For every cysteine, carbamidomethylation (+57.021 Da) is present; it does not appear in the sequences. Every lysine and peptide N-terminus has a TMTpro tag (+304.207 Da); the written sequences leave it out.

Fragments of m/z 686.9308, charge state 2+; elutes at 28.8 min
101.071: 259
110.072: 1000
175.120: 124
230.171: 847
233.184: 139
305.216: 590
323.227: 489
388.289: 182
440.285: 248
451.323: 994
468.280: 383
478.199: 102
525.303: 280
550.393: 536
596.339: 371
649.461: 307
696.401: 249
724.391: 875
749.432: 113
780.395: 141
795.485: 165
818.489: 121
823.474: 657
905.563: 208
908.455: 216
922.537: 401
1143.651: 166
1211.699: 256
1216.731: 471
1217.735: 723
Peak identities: 451.323 = y1, 550.393 = y2, 649.461 = y3, 468.280 = b1, 525.303 = b2, 596.339 = b3, 823.474 = b5, 922.537 = b6, 440.285 = a1, 101.071 = imm Q, 305.216 = intact tag
First choice: YGAQVVK
Confidence: 0.99
Lower-ranked matches: -
PTMs: only the fixed ones
Bonds covered: 6 of 6
Order not shown by the fragments: none

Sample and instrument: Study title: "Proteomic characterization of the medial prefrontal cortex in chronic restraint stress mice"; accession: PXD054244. The material is from Mus musculus. Sample conditions: material: medial prefrontal cortex. The digestion used trypsin. Data acquired on Orbitrap Fusion Lumos.